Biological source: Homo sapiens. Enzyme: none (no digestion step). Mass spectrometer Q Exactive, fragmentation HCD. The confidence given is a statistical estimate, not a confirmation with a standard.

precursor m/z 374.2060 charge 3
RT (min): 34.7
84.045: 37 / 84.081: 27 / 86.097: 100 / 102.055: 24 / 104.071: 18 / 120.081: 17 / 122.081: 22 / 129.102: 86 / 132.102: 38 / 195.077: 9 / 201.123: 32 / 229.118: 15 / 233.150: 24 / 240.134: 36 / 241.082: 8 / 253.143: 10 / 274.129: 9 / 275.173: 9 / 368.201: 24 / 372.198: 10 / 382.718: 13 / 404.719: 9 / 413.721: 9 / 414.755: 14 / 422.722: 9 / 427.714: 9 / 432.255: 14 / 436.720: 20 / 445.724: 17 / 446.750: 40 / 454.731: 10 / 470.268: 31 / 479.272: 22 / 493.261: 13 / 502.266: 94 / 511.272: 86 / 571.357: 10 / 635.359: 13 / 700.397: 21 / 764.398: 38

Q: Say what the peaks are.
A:
- 132.102: y(1) +L
- 233.150: y(2) +T
- 635.359: y(5) +M(ox)RV
- 764.398: y(6) +E
- 446.750: y(7)++ +K
- 511.272: y(8)++ +E
- 229.118: b(2) +VE
- 571.357: y(5)-CH4SO
- 700.397: y(6)-CH4SO
- 479.272: y(8)-CH4SO++
- 502.266: y(8)-H2O++
- 201.123: a(2)
- 368.201: precursor-H2O+++
- 84.045: immonium E-H2O
- 84.081: immonium K-NH3
- 86.097: immonium L/I
- 102.055: immonium E

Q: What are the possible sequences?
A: VEKEM(ox)RVTL [high, 99%]